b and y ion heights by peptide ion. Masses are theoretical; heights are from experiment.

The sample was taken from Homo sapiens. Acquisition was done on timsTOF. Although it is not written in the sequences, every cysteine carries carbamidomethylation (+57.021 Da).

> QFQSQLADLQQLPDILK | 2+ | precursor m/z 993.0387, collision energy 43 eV
488.3079	51	y4
585.3607	55	y5
619.2834	63	b5
698.4447	42	y6
732.3675	68	b6
803.4046	76	b7
826.5033	100	y7
918.4316	42	b8
954.5619	52	y8
1031.5156	33	b9
1067.6459	75	y9
1159.5742	28	b10
1182.6729	19	y10
1253.7100	19	y11
1287.6328	45	b11
1400.7168	60	b12

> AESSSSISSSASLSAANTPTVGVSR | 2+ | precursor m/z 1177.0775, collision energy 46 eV
418.2408	85	y4
715.4097	83	y7
816.4574	75	y8
836.3632	100	b9
930.5003	72	y9
1281.5804	88	b14

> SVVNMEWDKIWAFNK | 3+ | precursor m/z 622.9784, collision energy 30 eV
261.1557	28	y2
408.2242	54	y3
479.2613	44	y4
604.3166	91	y9 2+
660.3021	100	b6
665.3406	76	y5
668.8379	48	y10 2+
734.3581	64	y11 2+
778.4246	23	y6
791.3796	41	y12 2+
840.9138	65	y13 2+
906.5196	17	y7
961.4084	25	b8
1021.5466	40	y8
1207.6259	23	y9

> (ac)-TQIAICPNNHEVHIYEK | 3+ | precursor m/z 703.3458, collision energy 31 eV
272.1241	35	b2
385.2082	32	b3
439.2187	51	y3
552.3028	47	y4
641.8124	90	y10 2+
689.3617	65	y5
690.3387	43	y11 2+
710.3379	20	b12 2+
729.3600	25	b6
770.3541	39	y12 2+
788.4301	68	y6
826.4128	26	b7
826.8961	96	y13 2+
862.4147	65	y14 2+
916.9410	35	b15 2+
917.4727	21	y7
918.9567	61	y15 2+
982.9860	32	y16 2+
1054.5316	100	y8
1379.6703	31	y11

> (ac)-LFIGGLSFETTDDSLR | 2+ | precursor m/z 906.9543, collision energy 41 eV
288.2030	43	y2
303.1703	100	b2
375.2350	43	y3
416.2544	67	b3
473.2758	57	b4
490.2620	33	y4
530.2973	66	b5
605.2889	67	y5
643.3813	51	b6
706.3366	53	y6
730.4134	37	b7
807.3843	24	y7
877.4818	25	b8
936.4269	46	y8
1006.5244	14	b9
1083.4952	42	y9
1170.5273	33	y10
1283.6113	21	y11
1323.6467	27	b12
1340.6328	30	y12
1397.6543	27	y13
1510.7384	19	y14

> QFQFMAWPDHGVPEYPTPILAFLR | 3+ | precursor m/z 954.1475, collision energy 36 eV
404.1928	51	b3
514.3186	56	y9 2+
595.8502	36	y10 2+
660.3715	41	y11 2+
682.3018	24	b5
708.8979	100	y12 2+
722.8270	88	b12 2+
753.3389	17	b6
771.3533	47	b13 2+
829.5294	14	y7
917.4063	44	b15 2+
930.5771	17	y8
939.4182	30	b7
961.5121	23	y17 2+
1016.4565	23	b17 2+
1027.6299	44	y9
1054.5519	52	y18 2+
1090.0704	50	y19 2+
1155.5906	32	y20 2+
1229.1249	54	y21 2+
1293.1542	31	y22 2+
1366.6884	30	y23 2+
1416.7886	28	y12
1670.7421	43	b14

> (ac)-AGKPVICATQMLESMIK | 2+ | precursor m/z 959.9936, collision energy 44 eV
299.1714	90	b3
396.2242	35	b4
478.2694	54	y4
495.2926	25	b5
607.3120	34	y5
608.3766	62	b6
720.3961	52	y6
768.4073	50	b7
839.4444	26	b8
851.4365	34	y7
940.4921	41	b9
979.4951	18	y8
1068.5507	36	b10
1080.5427	100	y9
1151.5798	41	y10
1199.5912	46	b11
1311.6106	57	y11
1312.6752	41	b12
1424.6946	54	y12
1523.7631	44	y13
1620.8158	48	y14

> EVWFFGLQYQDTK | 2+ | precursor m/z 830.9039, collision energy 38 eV
229.1183	3	b2
248.1605	11	y2
363.1874	16	y3
415.1976	56	b3
491.2460	17	y4
562.2660	46	b4
654.3093	44	y5
709.3344	20	b5
766.3559	11	b6
782.3679	40	y6
879.4399	8	b7
895.4520	24	y7
952.4734	100	y8
1007.4985	4	b8
1099.5419	75	y9
1170.5619	4	b9
1246.6102	38	y10
1298.6205	1	b10
1413.6473	1	b11
1432.6896	7	y11
1514.6951	1	b12
1531.7579	1	y12